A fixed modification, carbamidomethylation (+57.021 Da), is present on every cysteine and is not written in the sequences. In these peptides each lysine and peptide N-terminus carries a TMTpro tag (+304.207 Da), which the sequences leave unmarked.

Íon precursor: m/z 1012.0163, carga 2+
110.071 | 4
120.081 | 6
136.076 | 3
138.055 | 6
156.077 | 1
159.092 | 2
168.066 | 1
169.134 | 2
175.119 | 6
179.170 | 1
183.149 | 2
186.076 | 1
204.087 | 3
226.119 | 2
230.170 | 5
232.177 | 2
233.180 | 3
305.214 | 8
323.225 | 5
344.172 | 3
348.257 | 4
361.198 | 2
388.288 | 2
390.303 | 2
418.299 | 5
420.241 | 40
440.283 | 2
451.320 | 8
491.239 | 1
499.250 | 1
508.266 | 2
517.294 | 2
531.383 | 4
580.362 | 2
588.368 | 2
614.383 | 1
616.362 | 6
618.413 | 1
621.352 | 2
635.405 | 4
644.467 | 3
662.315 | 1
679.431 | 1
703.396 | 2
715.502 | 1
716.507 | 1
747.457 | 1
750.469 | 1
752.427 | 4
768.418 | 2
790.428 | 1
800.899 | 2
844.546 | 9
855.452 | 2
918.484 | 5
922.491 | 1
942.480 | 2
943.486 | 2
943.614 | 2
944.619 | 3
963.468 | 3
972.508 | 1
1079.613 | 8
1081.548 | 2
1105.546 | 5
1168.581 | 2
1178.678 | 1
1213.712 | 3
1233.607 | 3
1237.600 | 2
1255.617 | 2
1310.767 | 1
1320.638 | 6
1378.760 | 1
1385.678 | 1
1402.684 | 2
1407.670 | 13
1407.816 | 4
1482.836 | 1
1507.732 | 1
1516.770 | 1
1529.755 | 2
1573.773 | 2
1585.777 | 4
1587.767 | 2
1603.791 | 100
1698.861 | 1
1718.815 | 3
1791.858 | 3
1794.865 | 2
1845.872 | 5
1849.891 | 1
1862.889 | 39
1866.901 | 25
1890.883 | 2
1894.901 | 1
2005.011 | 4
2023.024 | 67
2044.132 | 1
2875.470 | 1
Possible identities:
  DPVSSQYSSFLFWR (prob. 99%)
Elemental formula: C89[13C]7H136N20[15N]2O26
Calculated mass: 2022.0172 Da
Share of listed intensity explained: 58%
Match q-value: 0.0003
Protein: Protein AF1q (Mllt11, Q5M971)
Order not fixed by the main ion series: none
Labelled peaks:
- 120.081: F immonium
- 136.076: Y immonium
- 159.092: W immonium
- 175.119: y1
- 305.214: cleaved tag
- 344.172: y2-17
- 361.198: y2
- 420.241: b1
- 491.239: y3-17
- 499.250: internal PVSSQ
- 508.266: y3
- 517.294: b2
- 588.368: a3
- 616.362: b3
- 621.352: y4
- 662.315: internal PVSSQY
- 703.396: b4
- 768.418: y5
- 790.428: b5
- 855.452: y6
- 918.484: b6
- 942.480: y7
- 943.486: y7 isotope
- 1081.548: b7
- 1105.546: y8
- 1168.581: b8
- 1233.607: y9
- 1237.600: b9-18
- 1255.617: b9
- 1320.638: y10
- 1402.684: b10
- 1407.670: y11
- 1585.777: y13-18
- 1603.791: y13
- 2023.024: p

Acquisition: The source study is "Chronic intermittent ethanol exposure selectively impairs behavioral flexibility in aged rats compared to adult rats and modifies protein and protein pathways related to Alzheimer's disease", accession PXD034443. Organism: Rattus norvegicus. Experimental condition: material: hippocampus; time: aged (70 weeks old at start); tmt mix: ethanol gavage and water gavage rats; fraction: 13. The enzyme used for digestion was trypsin. Instrument used: Q Exactive HF.